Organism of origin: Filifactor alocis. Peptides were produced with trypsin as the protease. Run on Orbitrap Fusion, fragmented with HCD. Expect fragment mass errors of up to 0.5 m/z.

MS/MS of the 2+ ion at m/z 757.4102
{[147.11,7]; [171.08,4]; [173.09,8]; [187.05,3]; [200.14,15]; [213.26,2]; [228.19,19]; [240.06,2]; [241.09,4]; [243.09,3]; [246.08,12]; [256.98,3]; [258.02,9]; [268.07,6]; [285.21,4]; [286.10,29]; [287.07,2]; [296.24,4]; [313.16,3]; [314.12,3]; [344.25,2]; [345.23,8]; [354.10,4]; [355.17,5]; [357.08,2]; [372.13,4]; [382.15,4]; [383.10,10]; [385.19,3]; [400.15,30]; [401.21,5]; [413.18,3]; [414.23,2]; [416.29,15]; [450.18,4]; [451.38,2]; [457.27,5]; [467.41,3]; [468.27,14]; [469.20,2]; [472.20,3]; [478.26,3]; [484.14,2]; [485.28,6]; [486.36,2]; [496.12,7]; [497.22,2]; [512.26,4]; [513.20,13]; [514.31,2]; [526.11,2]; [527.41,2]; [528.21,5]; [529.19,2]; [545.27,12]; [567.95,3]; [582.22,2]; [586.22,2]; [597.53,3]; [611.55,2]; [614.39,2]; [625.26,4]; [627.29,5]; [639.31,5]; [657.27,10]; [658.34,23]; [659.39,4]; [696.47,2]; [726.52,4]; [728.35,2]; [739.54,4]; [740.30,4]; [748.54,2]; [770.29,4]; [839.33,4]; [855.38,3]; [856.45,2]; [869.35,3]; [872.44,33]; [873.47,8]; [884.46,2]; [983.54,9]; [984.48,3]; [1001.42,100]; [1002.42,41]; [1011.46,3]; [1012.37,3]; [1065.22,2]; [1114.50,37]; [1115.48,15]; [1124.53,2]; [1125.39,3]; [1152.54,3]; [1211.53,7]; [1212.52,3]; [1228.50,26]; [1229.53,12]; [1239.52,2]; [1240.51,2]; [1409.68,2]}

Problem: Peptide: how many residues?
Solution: Residue count: 14.

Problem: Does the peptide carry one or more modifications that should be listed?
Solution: No, none.

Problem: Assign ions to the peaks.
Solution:
147.11,y1
246.08,y2
345.23,y3
416.29,y4
545.27,y5
658.34,y6
872.44,y8
1001.42,y9
1114.50,y10
1228.50,y11
173.09,b2
286.10,b3
400.15,b4
513.20,b5
228.19,y2-H2O
528.21,y5-NH3
855.38,y8-NH3
983.54,y9-H2O
1211.53,y11-NH3
268.07,b3-H2O
382.15,b4-H2O
383.10,b4-NH3
496.12,b5-NH3
625.26,b6-NH3
839.33,b8-NH3
1152.54,b11-NH3
258.02,a3
372.13,a4
485.28,a5
401.21,b4 13C
497.22,b5-NH3 13C
514.31,b5 13C
529.19,y5-NH3 13C
659.39,y6 13C
873.47,y8 13C
1002.42,y9 13C
1115.48,y10 13C
1212.52,y11-NH3 13C
1229.53,y11 13C

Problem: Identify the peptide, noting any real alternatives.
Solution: DGLNIEDVLEAVVK (very strong)

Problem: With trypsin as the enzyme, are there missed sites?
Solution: No missed sites.

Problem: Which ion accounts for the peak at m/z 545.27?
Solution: At m/z 545.27 the ion is y5, which denotes the last 5 residues (EAVVK), charge 1+.